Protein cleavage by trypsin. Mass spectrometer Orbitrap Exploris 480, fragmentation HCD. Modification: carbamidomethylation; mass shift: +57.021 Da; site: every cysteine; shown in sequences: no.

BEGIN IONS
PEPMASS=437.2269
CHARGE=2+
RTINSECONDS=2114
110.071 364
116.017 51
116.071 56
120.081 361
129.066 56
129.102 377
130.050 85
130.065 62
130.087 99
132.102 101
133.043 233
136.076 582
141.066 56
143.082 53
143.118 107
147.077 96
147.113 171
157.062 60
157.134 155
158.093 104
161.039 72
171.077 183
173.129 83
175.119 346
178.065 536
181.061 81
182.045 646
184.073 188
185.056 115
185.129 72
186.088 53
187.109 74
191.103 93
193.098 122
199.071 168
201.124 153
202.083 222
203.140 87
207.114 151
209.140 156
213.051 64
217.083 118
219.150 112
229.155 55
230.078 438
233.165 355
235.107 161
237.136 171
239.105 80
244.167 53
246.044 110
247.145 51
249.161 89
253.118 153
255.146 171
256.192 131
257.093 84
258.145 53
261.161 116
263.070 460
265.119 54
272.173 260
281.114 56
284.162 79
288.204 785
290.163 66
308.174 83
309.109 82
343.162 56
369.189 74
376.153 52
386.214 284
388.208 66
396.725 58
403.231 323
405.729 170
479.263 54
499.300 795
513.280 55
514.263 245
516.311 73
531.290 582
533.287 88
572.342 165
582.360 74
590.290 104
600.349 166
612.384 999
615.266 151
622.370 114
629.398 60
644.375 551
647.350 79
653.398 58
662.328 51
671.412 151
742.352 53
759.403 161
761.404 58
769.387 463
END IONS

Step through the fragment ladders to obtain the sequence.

The neutral mass calculated from the precursor m/z 437.2269 and charge 2+ is 872.439 Da.

From the C-terminus, the y series, with water plus one proton (19.018) as its origin:
y1 175.119: +156.101 = R
y2 288.204: +113.085 = L/I
y3 403.231: +115.027 = D
y4 531.290: +128.059 = Q
y5 644.375: +113.085 = L/I
y6 759.403: +115.028 = D
Delta mass, final y ion to intact peptide (MH+): 114.04 = N

Start at 1.007 (a proton) and follow the b series from the N-terminus:
b2 230.078: +229.071 = possibly D + N (order not shown)
b3 343.162: +113.084 = L/I

Peptide: NDLQDLR | calculated mass: 872.435 Da. Telling L from I takes more than these masses.

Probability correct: 0.99
Peak assignments: 158.093 is y1-17, 175.119 is y1, 202.083 is a2, 213.051 is b2-17, 230.078 is b2, 288.204 is y2, 343.162 is b3, 403.231 is y3, 513.280 is y4-18, 514.263 is y4-17, 531.290 is y4, 644.375 is y5, 759.403 is y6